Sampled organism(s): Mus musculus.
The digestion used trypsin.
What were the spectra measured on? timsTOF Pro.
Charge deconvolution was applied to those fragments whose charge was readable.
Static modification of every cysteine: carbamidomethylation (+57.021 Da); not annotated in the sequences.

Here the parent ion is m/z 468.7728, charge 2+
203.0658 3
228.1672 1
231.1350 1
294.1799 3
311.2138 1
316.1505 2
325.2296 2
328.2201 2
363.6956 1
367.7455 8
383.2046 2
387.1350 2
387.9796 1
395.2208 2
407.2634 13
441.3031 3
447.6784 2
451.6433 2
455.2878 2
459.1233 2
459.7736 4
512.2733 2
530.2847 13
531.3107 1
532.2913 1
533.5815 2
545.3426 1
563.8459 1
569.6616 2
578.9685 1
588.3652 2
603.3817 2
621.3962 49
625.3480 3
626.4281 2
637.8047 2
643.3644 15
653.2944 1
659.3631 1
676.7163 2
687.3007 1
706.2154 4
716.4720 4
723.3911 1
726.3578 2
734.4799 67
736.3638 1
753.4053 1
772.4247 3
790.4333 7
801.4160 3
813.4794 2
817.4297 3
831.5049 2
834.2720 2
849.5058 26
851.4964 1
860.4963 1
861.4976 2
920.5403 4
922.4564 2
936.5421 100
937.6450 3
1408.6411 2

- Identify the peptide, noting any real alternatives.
  SDIK(+86.04)LFK, probability 90%

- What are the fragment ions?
  b2 (203.0658) | y2 (294.1799) | b3 (316.1505) | int(IK(+86.04)) (328.2201) | y5++ (367.7455) | y3 (407.2634) | int(IK(+86.04)L) (441.3031) | b4-H2O (512.2733) | b4 (530.2847) | y4-H2O (603.3817) | y4 (621.3962) | b5-H2O (625.3480) | b5 (643.3644) | y5 (734.4799) | b6-H2O (772.4247) | b6 (790.4333) | y6 (849.5058) | precursor (936.5421)

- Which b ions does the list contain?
  b2, b3, b4, b5 and b6.

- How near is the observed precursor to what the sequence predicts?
  theoretical_mz=468.7737; error=-1.9 ppm.

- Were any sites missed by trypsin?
  No site was missed.